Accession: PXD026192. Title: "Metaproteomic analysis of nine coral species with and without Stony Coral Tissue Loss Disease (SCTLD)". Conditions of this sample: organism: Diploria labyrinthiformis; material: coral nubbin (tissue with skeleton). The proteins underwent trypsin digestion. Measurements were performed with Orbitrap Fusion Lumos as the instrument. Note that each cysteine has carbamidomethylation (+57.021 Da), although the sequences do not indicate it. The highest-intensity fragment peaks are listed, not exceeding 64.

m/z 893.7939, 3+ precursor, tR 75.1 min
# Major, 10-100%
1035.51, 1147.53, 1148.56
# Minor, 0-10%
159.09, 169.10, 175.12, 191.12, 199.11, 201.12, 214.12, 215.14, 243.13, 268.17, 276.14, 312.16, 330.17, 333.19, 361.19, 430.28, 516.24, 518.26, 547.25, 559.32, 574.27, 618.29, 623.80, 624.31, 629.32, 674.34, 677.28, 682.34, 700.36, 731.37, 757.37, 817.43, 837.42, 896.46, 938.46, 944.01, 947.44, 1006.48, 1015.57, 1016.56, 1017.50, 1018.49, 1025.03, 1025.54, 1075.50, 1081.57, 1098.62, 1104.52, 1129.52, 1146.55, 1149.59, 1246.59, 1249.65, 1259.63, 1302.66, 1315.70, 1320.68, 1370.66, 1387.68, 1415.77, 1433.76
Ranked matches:
1) AAAFEGALTDAEVLATLPTYDEAIAR: confident, 99%
Formula: C119H187N29O41; Backbone bonds with an ion: 18 of 25; Neutral mass: 2678.360 Da
Identified fragments: 1035.51 is y9; 1147.53 is b12; 1249.65 is y11; 1246.59 is b13; 518.26 is y9^2; 559.32 is y5; 1018.49 is b11; 837.42 is y7; 1320.68 is y12; 938.46 is y8; 214.12 is b3; 175.12 is y1; 215.14 is internal-LT; 1017.50 is y9-H2O; 1302.66 is y12-H2O; 618.29 is b7; 731.37 is b8; 947.44 is b10; 674.34 is y6; 430.28 is y4; 333.19 is a4; 312.16 is internal-LTD-H2O; 1129.52 is b12-H2O; 1433.76 is y13; 677.28 is internal-PTYDEA; 547.25 is b6; 199.11 is internal-PT; 1415.77 is y13-H2O; 361.19 is b4; 330.17 is internal-LTD